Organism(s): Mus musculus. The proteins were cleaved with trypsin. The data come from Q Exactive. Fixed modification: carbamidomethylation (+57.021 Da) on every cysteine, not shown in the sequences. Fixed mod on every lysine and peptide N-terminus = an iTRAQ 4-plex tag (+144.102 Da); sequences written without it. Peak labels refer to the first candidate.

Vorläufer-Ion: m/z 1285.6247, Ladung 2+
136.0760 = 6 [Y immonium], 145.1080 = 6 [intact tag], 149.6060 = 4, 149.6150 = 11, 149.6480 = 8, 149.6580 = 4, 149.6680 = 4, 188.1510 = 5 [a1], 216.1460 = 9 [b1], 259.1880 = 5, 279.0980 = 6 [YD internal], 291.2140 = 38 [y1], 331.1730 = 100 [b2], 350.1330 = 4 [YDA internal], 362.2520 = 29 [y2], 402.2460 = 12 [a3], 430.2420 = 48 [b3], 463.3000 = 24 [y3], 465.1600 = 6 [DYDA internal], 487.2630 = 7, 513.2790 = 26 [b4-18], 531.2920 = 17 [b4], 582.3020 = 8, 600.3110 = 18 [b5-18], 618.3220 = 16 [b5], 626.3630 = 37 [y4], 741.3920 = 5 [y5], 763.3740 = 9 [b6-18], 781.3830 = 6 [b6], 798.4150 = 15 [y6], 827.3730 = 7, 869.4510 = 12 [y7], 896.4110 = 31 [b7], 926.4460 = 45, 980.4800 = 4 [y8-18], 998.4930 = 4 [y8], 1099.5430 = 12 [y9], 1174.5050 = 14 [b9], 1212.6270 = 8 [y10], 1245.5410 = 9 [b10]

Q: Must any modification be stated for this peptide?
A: Nope.

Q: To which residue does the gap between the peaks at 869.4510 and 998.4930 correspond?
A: The residue mass of glutamate (E) is 129.0426, which matches the gap of 129.0420.

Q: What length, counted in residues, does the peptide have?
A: It contains 21 residues.

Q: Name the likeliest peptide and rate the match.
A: {"ADVTSYDYDAILTEAGDYTAK": 0.99}

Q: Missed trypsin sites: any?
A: It has none.